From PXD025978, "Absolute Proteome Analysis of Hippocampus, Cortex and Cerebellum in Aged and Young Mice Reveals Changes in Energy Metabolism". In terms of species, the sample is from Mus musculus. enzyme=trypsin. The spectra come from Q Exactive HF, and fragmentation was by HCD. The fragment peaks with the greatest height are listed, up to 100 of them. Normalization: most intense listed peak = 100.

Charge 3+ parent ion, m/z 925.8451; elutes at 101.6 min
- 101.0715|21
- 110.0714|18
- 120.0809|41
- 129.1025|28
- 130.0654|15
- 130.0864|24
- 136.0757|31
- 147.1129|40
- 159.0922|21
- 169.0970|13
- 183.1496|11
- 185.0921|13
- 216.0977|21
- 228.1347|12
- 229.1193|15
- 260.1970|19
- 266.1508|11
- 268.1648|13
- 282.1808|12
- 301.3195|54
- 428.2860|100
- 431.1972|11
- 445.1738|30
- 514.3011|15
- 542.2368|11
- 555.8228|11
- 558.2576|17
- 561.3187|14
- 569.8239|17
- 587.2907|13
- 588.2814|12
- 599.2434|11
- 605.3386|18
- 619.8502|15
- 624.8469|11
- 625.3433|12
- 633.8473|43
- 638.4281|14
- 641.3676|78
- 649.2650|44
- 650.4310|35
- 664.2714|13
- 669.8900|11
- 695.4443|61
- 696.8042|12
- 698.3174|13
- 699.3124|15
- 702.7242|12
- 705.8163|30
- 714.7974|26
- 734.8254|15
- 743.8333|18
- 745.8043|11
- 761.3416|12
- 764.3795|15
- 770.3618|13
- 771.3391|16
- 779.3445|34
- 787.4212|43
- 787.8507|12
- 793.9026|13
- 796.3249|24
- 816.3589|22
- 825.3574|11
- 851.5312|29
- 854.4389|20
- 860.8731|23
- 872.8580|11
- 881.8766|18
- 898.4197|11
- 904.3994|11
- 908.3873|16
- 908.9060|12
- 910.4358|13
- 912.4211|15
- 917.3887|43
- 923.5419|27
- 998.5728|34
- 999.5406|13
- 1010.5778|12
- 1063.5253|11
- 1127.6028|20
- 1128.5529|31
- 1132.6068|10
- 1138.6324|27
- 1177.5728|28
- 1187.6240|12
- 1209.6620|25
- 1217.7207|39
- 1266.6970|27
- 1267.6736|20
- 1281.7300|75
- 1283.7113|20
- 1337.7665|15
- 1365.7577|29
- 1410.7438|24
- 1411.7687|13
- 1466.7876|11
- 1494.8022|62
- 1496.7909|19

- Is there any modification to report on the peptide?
  Yes, modified as follows: oxidation on M18.

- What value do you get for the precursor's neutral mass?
  2774.513 Da, where the mass equals 3 times (m/z − 1.00728).

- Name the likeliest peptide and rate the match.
  PLARIVSWSQAGVEPSVM(ox)GVGPIPAIK, near certain, 98%

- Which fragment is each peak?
  imm Q at 101.0715, y1-H2O at 129.1025, y1-NH3 at 130.0864, y1 at 147.1129, imm W at 159.0922, int PA at 169.0970, a2 at 183.1496, int PS at 185.0921, int SQ at 216.0977, int AGV at 228.1347, int VE at 229.1193, y2 at 260.1970, int GPI at 268.1648, b3 at 282.1808, y4 at 428.2860, int PSVM(ox) at 431.1972, b10-NH3++ at 561.3187, b10++ at 569.8239, b11++ at 605.3386, b12-H2O++ at 624.8469, b12-NH3++ at 625.3433, b12++ at 633.8473, y6 at 638.4281, y13++ at 641.3676, b6 at 650.4310, y7 at 695.4443, b15-H2O++ at 787.4212, y9 at 851.5312, b8 at 923.5419, y10 at 998.5728, b9 at 1010.5778, b10 at 1138.6324, b11 at 1209.6620, y13-CH4SO at 1217.7207, b12 at 1266.6970, y13 at 1281.7300, a13 at 1337.7665, b13 at 1365.7577, y14 at 1410.7438, b14 at 1494.8022

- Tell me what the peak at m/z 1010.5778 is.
  m/z 1010.5778 is b9: the first 9 residues (PLARIVSWS), charge 1+.

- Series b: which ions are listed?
  b3, b6, b8, b9, b10, b11, b12, b13 and b14.

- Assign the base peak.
  Assignment for m/z 428.2860: y4, i.e. the last 4 residues (PAIK), charge 1+.